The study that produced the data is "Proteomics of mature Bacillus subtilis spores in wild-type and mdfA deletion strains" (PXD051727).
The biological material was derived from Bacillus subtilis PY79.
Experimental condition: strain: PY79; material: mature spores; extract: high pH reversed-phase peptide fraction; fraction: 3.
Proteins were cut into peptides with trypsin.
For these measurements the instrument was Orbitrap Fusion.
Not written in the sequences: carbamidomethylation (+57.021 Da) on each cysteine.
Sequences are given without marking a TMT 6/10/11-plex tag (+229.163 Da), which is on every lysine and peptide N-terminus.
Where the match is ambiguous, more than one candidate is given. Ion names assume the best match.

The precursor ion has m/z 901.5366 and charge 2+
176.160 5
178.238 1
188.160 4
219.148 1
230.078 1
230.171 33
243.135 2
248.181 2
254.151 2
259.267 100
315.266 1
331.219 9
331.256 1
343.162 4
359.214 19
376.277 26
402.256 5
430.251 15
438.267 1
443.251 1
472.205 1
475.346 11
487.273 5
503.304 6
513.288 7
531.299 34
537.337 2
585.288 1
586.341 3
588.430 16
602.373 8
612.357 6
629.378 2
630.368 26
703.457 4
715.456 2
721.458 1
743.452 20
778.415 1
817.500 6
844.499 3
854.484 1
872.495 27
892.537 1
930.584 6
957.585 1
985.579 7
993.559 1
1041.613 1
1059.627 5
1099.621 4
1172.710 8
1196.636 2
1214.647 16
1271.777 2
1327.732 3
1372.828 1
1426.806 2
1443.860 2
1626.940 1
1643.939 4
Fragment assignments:
y1 +K 376.277
y2 +V 475.346
y3 +L 588.430
y4 +D 703.457
y5 +N 817.500
y6 +L 930.584
y7 +E 1059.627
y8 +L 1172.710
y9 +V 1271.777
y10 +T 1372.828
y11 +A 1443.860
b1 +E 359.214
b2 +A 430.251
b3 +T 531.299
b4 +V 630.368
b5 +L 743.452
b6 +E 872.495
b7 +L 985.579
b8 +N 1099.621
b9 +D 1214.647
b10 +L 1327.732
b11 +V 1426.806
y7-H2O 1041.613
b3-H2O 513.288
b4-H2O 612.357
b6-H2O 854.484
b9-H2O 1196.636
a1 331.219
a2 402.256
a3 503.304
a4 602.373
a5 715.456
a6 844.499
a7 957.585
precursor-H2O++ 892.537
internal ND 230.078
internal LE 243.135
internal LND 343.162
internal TVLE 443.251
internal ELND 472.205
intact tag 230.171
First choice: EATVLELNDLVK, secure
Modifications: only the fixed ones
Formula: C75[13C]8H142N16[15N]2O25
Monoisotopic mass: 1801.0603 Da
Precursor error: -0.9 ppm
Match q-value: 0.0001
Observed mass: 1801.059 Da